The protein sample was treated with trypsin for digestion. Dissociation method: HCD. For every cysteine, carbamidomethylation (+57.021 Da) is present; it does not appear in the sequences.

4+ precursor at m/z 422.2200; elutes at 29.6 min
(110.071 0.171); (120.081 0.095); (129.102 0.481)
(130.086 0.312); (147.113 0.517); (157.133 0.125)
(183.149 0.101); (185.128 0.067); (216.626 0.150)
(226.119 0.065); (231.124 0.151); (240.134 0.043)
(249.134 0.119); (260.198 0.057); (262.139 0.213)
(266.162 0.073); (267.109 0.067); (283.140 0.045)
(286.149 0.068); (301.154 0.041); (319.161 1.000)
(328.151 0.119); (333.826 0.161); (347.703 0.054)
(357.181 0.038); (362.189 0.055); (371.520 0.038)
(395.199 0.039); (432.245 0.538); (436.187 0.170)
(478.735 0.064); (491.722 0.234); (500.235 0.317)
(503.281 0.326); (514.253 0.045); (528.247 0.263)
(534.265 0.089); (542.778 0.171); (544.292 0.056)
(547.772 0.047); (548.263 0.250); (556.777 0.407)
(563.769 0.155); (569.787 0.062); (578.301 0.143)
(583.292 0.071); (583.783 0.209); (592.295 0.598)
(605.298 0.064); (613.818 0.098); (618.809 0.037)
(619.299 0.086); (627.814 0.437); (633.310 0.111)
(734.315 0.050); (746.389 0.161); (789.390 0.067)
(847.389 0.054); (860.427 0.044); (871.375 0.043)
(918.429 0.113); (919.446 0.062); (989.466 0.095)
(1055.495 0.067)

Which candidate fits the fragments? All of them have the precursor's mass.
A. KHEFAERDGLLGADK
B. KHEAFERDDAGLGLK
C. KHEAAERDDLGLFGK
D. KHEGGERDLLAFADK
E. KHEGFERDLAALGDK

The answer is E, KHEGFERDLAALGDK. The counts of b and y ions that match are 6 for A, 4 for B, 4 for C, 4 for D and 15 for E.

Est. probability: 99%
Assignments: 110.071 (immonium H), 120.081 (immonium F), 129.102 (y1-H2O), 130.086 (y1-NH3), 147.113 (y1), 157.133 (int(LA-CO)), 185.128 (int(LA)), 216.626 (y4^2), 249.134 (b2-NH3), 262.139 (y2), 266.162 (b2), 267.109 (int(HE)), 286.149 (int(ER)), 301.154 (y3-H2O), 319.161 (y3), 333.826 (b8^3), 371.520 (b9^3), 395.199 (b3), 432.245 (y4), 491.722 (b8-NH3^2), 500.235 (b8^2), 503.281 (y5), 544.292 (y10^2), 547.772 (b9-H2O^2), 548.263 (b9-NH3^2), 556.777 (b9^2), 583.292 (b10-H2O^2), 583.783 (b10-NH3^2), 592.295 (b10^2), 618.809 (b11-H2O^2), 619.299 (b11-NH3^2), 627.814 (b11^2)